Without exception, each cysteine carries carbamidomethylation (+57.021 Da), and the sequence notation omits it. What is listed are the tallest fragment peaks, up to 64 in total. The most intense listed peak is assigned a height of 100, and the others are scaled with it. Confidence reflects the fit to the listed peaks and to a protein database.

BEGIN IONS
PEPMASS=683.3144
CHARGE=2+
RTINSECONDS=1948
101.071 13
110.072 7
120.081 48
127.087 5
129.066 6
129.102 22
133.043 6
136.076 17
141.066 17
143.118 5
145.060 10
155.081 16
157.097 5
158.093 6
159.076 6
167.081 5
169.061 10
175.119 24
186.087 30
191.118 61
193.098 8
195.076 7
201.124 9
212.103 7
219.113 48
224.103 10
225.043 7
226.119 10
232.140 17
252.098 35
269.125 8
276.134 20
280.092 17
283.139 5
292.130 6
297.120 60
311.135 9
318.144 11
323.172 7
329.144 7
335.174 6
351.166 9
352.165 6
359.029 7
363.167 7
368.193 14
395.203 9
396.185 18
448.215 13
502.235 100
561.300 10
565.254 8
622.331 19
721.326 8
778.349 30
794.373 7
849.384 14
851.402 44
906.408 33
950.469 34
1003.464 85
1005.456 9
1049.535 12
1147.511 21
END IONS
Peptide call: AFGSPGAGCISEGR
Confidence in the match: confident
Other possibilities: none found
PTMs: only the fixed ones; Molecular formula: C56H88N18O20S; Theoretical neutral mass: 1364.6143 Da; Mass error: -0.0 ppm; Cleavages seen: 12 of 13
Peaks accounted for: {"y1": 175.119, "y2": 232.140, "y4": 448.215, "y5": 561.300, "y6": 721.326, "y7": 778.349, "y8": 849.384, "y9": 906.408, "y10": 1003.464, "y10^2+": 502.235, "y12": 1147.511, "b2": 219.113, "b3": 276.134, "b4": 363.167, "b11": 1005.456, "y1-NH3": 158.093, "y12-H2O^2+": 565.254, "a2": 191.118, "a4": 335.174, "GA-CO internal": 101.071, "PG-CO internal": 127.087, "GA internal": 129.066, "GS internal": 145.060, "PG internal": 155.081, "GAG internal": 186.087, "IS internal": 201.124, "PGA internal": 226.119, "PGAG internal": 283.139, "FGS internal": 292.130, "F immonium": 120.081, "C(cam) immonium": 133.043}

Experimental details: This one is from Sus scrofa domesticus. Experimental condition: material: decellularized heart extracellular matrix hydrogel. The proteins were cleaved with trypsin. MS instrument: Q Exactive HF | fragmentation: HCD.